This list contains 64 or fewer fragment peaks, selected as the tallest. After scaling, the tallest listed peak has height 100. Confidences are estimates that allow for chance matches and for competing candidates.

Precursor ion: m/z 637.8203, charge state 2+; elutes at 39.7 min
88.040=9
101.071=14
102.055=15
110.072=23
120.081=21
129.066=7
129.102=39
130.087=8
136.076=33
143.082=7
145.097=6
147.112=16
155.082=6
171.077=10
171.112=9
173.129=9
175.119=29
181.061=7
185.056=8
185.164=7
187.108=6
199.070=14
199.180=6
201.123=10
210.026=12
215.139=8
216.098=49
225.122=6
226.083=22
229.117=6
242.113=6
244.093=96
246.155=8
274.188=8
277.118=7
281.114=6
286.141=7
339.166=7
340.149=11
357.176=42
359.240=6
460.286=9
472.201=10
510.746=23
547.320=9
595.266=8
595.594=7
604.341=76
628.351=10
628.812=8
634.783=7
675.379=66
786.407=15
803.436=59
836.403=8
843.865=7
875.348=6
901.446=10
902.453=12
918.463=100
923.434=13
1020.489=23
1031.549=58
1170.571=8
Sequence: NELDQAGSTLAR (very high)
Formula: C51H87N17O21
Calculated monoisotopic mass: 1273.6262 Da
Precursor error: -0.2 ppm
From protein: Heme oxygenase 2 (HMOX2, P30519)
Position in protein: 235-246
Taxon: Homo sapiens
Neutral mass: 1273.626 Da
Annotation:
- y1 +R, 175.119
- y2 +A, 246.155
- y3 +L, 359.240
- y4 +T, 460.286
- y5 +S, 547.320
- y6 +G, 604.341
- y7 +A, 675.379
- y8 +Q, 803.436
- y9 +D, 918.463
- y10 +L, 1031.549
- b2 +NE, 244.093
- b3 +L, 357.176
- b4 +D, 472.201
- y8-NH3, 786.407
- b2-H2O, 226.083
- b3-H2O, 339.166
- b3-NH3, 340.149
- a2, 216.098
- precursor-H2O(2+), 628.812
- int(AG), 129.066
- int(LD-CO), 201.123
- int(TL), 215.139
- int(LD), 229.117
- Imm-D, 88.040
- Imm-Q, 101.071
- Imm-E, 102.055

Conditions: Species: Homo sapiens. Recorded for this sample: material: lung tissue; clinical group: lung adenocarcinoma tumor; method: nanoLC-MS/MS, Q Exactive Plus, data-dependent, label-free. The fragments were produced by HCD.